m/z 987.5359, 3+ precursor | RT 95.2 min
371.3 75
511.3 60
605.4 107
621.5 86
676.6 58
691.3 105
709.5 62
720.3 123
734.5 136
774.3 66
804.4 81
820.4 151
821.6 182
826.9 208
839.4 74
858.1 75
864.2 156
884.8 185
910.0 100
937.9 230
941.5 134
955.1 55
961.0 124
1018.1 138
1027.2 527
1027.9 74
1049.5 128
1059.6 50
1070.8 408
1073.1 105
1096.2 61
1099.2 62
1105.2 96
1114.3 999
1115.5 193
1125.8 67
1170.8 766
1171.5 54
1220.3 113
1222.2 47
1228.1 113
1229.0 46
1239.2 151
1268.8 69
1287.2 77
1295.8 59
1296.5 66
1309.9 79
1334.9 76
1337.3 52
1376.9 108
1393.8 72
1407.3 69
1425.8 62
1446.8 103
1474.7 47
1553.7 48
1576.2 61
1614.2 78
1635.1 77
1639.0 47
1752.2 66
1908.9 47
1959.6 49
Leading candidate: LQELHLSSN(+0.98)GLESLSPEFLRPVPQLR - fair, 65%; or LQELHLSSNGLESLSPEFLRPVPQ(+0.98)LR - speculative, 10%; or other - speculative, 25%
Too few site-determining ions to place the modification firmly.
Ions assigned, assuming the first:
371.3	b3
621.5	b5
676.6	y11++
709.5	y6
720.3	y12++
734.5	b6
804.4	b7-NH3
820.4	y14++
821.6	b7
826.9	y22+++
864.2	y23+++
884.8	y15++
941.5	y16++
961.0	y17-NH3++ or y17-H2O++
1018.1	y18-H2O++
1027.2	y18++
1070.8	y19++
1105.2	y20-H2O++
1114.3	y20++
1125.8	y9
1170.8	y21++
1239.2	y22++
1295.8	y23++
1334.9	y11-NH3
1337.3	b24++
1393.8	b25++
1639.0	y14

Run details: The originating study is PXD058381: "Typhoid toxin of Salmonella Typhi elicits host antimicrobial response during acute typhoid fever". The sample analysed here came from Homo sapiens. Digestion enzyme: trypsin. The fragmentation method was CID, and the measurements were made on LTQ Orbitrap Elite. Fragment masses are of low resolution, good to about 0.5 m/z.